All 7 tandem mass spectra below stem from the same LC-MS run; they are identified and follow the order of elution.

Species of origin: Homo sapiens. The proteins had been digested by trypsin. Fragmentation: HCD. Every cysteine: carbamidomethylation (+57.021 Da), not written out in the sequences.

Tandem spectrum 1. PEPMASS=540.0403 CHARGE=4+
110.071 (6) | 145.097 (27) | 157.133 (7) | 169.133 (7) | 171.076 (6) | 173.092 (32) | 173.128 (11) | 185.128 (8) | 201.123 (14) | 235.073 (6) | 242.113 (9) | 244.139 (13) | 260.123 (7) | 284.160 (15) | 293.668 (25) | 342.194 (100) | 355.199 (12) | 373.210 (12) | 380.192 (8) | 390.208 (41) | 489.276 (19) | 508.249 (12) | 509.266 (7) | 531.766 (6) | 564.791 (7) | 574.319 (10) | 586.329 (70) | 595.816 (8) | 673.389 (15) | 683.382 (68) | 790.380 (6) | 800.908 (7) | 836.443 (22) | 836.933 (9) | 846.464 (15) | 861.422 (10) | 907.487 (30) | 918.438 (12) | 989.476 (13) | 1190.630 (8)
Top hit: LSTALAATTHPGPQQPPVGASR (90%)
Monoisotopic mass: 2156.1338 Da
Source protein: von Willebrand factor C and EGF domain-containing protein (VWCE, Q96DN2)
Order not fixed by the main ion series: L1-S2, T3-A4, L5-A6, A7-H10, P11-Q15, G19-R22
Peak assignments: y7 2+ (342.194), y6 (586.329), y7 (683.382), y4 (390.208), internal TA (173.092), internal TA-CO (145.097), y6 2+ (293.668), y5 (489.276), b3-H2O (284.160), b2 (201.123), y2-H2O (244.139), internal PGPQQ (508.249), b4 (373.210), b4-H2O (355.199), a2 (173.128), internal STA-H2O (242.113), y12 (1190.630), internal AL (185.128), internal PGPQ (380.192), y12 2+ (595.816), y16 2+ (800.908), internal AL-CO (157.133), internal STA (260.123), imm(H) (110.071)

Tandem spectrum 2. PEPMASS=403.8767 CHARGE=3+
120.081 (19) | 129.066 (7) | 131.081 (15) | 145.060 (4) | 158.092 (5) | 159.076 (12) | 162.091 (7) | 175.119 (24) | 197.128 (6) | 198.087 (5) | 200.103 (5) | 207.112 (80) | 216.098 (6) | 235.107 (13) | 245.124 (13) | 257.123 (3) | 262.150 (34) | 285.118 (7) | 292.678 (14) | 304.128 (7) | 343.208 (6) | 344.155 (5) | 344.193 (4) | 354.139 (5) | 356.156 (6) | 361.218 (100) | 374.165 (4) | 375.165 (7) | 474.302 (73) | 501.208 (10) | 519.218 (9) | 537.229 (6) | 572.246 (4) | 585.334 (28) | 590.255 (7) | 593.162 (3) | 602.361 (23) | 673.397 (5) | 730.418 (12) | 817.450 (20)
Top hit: SFSASGAQIVSR (99%)
Monoisotopic mass: 1208.6149 Da
Source protein: von Willebrand factor C and EGF domain-containing protein (VWCE, Q96DN2)
Order not fixed by the main ion series: S1-F2, S3-A4
Peak assignments: y3 (361.218), a2 (207.112), y4 (474.302), y2 (262.150), y5-NH3 (585.334), y1 (175.119), y5 (602.361), y8 (817.450), imm(F) (120.081), internal SA-CO (131.081), y5-H2O 2+ (292.678), b2 (235.107), y2-NH3 (245.124), y7 (730.418), internal SA (159.076), b6-H2O (519.218), b3-H2O (304.128), internal GA (129.066), b7-H2O (590.255), b4-H2O (375.165), internal ASG (216.098), b6 (537.229), y3-H2O (343.208), y6 (673.397), internal AQ (200.103), internal ASG-H2O (198.087), internal SGAQ (344.155), y1-NH3 (158.092), y3-NH3 (344.193), internal SG (145.060), internal GAQ (257.123)

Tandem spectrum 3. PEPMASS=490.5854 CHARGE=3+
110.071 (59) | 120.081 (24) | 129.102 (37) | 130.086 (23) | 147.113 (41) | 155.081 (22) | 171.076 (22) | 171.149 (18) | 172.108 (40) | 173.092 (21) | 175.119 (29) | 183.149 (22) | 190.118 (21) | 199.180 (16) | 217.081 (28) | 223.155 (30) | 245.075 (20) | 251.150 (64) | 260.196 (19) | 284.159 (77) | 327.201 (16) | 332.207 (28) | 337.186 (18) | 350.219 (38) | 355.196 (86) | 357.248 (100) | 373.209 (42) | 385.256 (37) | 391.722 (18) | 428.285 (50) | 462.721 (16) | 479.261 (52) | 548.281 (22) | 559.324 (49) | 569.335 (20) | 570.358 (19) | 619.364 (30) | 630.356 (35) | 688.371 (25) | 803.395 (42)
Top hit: HLVESTNEMAPLK with an M+1 precursor (85%)
Monoisotopic mass: 1467.7392 Da
Source protein: UDP-glucose:glycoprotein glucosyltransferase 1 (UGGT1, Q9NYU2)
Order not fixed by the main ion series: H1-L2, S5-N7
Peak assignments: y3 (357.248), b2 (251.150), imm(H) (110.071), b4 (479.261), y4 (428.285), y5 (559.324), y1 (147.113), b3 (350.219), y1-H2O (129.102), a2 (223.155), internal ES (217.081), b3-H2O (332.207), y6 (688.371), y1-NH3 (130.086), b5-H2O (548.281), y2 (260.196)

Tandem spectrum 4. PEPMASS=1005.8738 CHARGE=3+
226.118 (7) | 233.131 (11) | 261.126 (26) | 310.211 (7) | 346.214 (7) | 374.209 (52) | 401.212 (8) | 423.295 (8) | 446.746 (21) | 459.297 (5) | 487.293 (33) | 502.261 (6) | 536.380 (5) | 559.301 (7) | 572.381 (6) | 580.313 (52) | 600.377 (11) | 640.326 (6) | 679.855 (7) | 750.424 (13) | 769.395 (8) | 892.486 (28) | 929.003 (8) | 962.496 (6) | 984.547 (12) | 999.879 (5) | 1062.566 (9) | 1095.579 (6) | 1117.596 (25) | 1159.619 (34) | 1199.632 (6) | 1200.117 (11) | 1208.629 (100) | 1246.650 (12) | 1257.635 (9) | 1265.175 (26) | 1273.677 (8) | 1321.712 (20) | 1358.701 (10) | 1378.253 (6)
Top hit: M(ox)LLLLPEAGRPALSPGHSPPSGAPGPPAGVR (90%)
Monoisotopic mass: 3014.6124 Da
Source protein: von Willebrand factor C and EGF domain-containing protein (VWCE, Q96DN2)
Order not fixed by the main ion series: M1-L2, P6-E7, A8-S14, P15-H17, P20-A23, P24-R31
Peak assignments: y26 2+ (1208.629), b3 (374.209), y13 2+ (580.313), y13 (1159.619), b4 (487.293), y27 2+ (1265.175), b2 (261.126), y28 2+ (1321.712), y8 (750.424), y14 (1246.650), prec-CH4SO 3+ (984.547), y26-NH3 2+ (1200.117), a2 (233.131), b5 (600.377), y12 (1062.566), b18 2+ (929.003), b4-CH4SO (423.295), y17 2+ (769.395), a3 (346.214), internal GAP (226.118), b3-CH4SO (310.211), y24 2+ (1095.579), y29 2+ (1378.253), a5 (572.381), b5-CH4SO (536.380), prec-H2O 3+ (999.879), a4 (459.297)

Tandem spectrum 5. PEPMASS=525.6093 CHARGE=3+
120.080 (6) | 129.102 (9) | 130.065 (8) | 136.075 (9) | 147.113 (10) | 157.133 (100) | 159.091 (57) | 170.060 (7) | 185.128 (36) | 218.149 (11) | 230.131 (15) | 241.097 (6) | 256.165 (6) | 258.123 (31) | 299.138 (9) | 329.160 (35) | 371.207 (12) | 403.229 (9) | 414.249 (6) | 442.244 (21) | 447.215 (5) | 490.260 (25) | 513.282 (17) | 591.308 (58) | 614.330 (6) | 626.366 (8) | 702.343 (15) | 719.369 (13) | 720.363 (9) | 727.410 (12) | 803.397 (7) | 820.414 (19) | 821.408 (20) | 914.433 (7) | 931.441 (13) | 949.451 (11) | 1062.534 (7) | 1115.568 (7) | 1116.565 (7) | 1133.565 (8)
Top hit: AIWAALQ(deam)TQTSNAAK (95%)
Monoisotopic mass: 1573.8100 Da
Source protein: UDP-glucose:glycoprotein glucosyltransferase 1 (UGGT1, Q9NYU2)
Order not fixed by the main ion series: A1-I2, N12-A13
Peak assignments: a2 (157.133), y6 (591.308), imm(W) (159.091), b2 (185.128), internal WAA (329.160), internal WA (258.123), y5 (490.260), b4 (442.244), y8 (820.414), b5 (513.282), y7-NH3 (702.343), y7 (719.369), y9-H2O (931.441), b3 (371.207), y2 (218.149), y9 (949.451), y1 (147.113), y1-H2O (129.102), y4 (403.229), b6 (626.366), y11-H2O isotope (1116.565), y10 (1062.534), y11-H2O (1115.568), a4 (414.249), internal AAL (256.165)

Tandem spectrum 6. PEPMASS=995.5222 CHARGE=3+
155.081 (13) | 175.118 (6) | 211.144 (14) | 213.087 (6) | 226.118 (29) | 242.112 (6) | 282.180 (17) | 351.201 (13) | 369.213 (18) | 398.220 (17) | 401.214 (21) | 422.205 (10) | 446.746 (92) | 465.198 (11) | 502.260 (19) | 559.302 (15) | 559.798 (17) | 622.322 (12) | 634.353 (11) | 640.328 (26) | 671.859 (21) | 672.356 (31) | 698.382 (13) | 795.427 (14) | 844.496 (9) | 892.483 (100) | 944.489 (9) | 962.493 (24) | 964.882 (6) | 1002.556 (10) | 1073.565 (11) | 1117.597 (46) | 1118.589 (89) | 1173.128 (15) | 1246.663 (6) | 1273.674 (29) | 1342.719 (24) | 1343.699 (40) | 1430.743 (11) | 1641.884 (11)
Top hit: LSPGPSTPPGAPTLPLASPGAPQ(deam)PPPVTPER (90%)
Monoisotopic mass: 2983.5655 Da
Source protein: von Willebrand factor C and EGF domain-containing protein (VWCE, Q96DN2)
Order not fixed by the main ion series: L1-T7, P8-A11, P12-L14, P15-A17, P19-A21, P22-Q23, P26-V27, P29-E30
Peak assignments: y8 (892.483), y8 2+ (446.746), y10 (1118.589), y13 (1343.699), y13 2+ (672.356), b14 (1273.674), internal PGA (226.118), b7 (640.328), b11 (962.493), y3 (401.214), y4 (502.260), internal PLAS (369.213), internal PLA (282.180), y7 2+ (398.220), y10 2+ (559.798), y24 2+ (1173.128), y7 (795.427), internal LP (211.144), internal PG (155.081), y6 (698.382), b7-H2O (622.322), b18 (1641.884), y14 (1430.743), b11-H2O (944.489), internal SPG (242.112), y1 (175.118)

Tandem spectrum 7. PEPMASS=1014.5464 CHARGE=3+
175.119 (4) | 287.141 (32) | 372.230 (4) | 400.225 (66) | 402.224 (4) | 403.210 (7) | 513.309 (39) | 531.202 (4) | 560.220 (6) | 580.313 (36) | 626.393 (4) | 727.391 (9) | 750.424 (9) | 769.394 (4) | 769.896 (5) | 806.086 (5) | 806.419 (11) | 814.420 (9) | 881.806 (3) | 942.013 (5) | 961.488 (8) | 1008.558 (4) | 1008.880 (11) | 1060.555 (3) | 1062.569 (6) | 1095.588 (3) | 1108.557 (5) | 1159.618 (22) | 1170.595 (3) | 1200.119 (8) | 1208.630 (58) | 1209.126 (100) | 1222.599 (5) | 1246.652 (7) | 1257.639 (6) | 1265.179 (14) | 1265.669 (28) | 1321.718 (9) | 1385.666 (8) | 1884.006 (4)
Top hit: (ac)-MLLLLPEAGRPALSPGHSPPSGAPGPPAGVR (90%)
Monoisotopic mass: 3040.6280 Da
Source protein: von Willebrand factor C and EGF domain-containing protein (VWCE, Q96DN2)
Order not fixed by the main ion series: M1-L2, P6-E7, A8-S14, P15-H17, P20-A23, P24-V30
Peak assignments: y26 2+ isotope (1209.126), b3 (400.225), y26 2+ (1208.630), b4 (513.309), y13 2+ (580.313), b2 (287.141), y13 (1159.618), y27 2+ (1265.179), prec-NH3 3+ (1008.880), y8 (750.424), y28 2+ (1321.718), y26-NH3 2+ (1200.119), y14 (1246.652), y12 (1062.569), y17 2+ isotope (769.896), b18 2+ (942.013), a3 (372.230), b5 (626.393), y17 2+ (769.394), y1 (175.119), y24 2+ (1095.588)